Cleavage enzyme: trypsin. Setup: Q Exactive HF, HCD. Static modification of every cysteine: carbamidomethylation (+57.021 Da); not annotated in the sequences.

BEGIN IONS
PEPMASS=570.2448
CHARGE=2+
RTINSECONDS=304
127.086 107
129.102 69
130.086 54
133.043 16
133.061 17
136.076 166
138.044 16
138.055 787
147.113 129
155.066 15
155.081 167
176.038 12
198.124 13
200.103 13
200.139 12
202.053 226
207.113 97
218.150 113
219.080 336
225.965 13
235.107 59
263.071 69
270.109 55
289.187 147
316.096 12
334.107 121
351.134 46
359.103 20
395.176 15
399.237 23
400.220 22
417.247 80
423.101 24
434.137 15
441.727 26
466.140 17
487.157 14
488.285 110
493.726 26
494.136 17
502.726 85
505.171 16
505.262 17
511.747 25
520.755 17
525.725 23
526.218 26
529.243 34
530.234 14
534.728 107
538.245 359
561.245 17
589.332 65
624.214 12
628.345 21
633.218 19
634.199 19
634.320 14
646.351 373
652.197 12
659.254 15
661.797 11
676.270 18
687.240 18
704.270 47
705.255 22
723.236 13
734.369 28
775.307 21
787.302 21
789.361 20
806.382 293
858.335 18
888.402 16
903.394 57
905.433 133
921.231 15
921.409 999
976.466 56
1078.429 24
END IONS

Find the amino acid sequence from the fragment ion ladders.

Precursor neutral mass is 1138.475 Da (m/z 570.2448, charge state 2+).

Series: y; read from: C-terminus; start: water plus a proton (19.018):
y1 147.113: +128.095 = K
y2 218.150: +71.037 = A
y3 289.187: +71.037 = A
y4 417.247: +128.060 = Q
y5 488.285: +71.038 = A
y6 589.332: +101.047 = T
y7 646.351: +57.019 = G
y8 806.382: +160.031 = C(+57.02)
y9 921.409: +115.027 = D
Between the last y ion and the whole peptide (MH+): 218.07 = possibly A + M(+15.99), or M + S (order not shown)

Beginning at a proton (1.007), read the b ions from the N-terminus:
b2 219.080: +218.073 = possibly A + M(+15.99), or M + S (order not shown)
b3 334.107: +115.027 = D
b4 494.136: +160.029 = C(+57.02)
b? 723.236: +229.100 = possibly Q + T (order not shown)

Putting the steps together: [gap 218.073]DCGTAQAAK. This is not a full sequence.

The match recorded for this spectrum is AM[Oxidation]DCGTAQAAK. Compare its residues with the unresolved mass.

AM[Oxidation] accounts for the 218.073 gap (calc. 218.073).
Its calculated mass is 1138.475 Da, and the precursor gives 1138.475.

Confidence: 99%
Peak annotations:
* 129.102 = y1-H2O
* 130.086 = y1-NH3
* 133.043 = imm C(cam)
* 147.113 = y1
* 155.081 = b2-CH4SO
* 200.103 = int(AQ)
* 200.139 = y2-H2O
* 218.150 = y2
* 219.080 = b2
* 263.071 = int(M[Oxidation]D)
* 270.109 = b3-CH4SO
* 289.187 = y3
* 316.096 = b3-H2O
* 334.107 = b3
* 399.237 = y4-H2O
* 400.220 = y4-NH3
* 417.247 = y4
* 423.101 = int(M[Oxidation]DC)
* 434.137 = int(DCGT)
* 466.140 = a4
* 487.157 = b5-CH4SO
* 488.285 = y5
* 494.136 = b4
* 502.726 = y10-CH4SO(2+)
* 525.725 = y10-H2O(2+)
* 526.218 = y10-NH3(2+)
* 534.728 = y10(2+)
* 538.245 = prec-CH4SO(2+)
* 561.245 = prec-H2O(2+)
* 589.332 = y6
* 628.345 = y7-H2O
* 634.199 = b6-H2O
* 646.351 = y7
* 723.236 = b7
* 787.302 = b8-CH4SO
* 789.361 = y8-NH3
* 806.382 = y8
* 858.335 = b9-CH4SO
* 903.394 = y9-H2O
* 921.409 = y9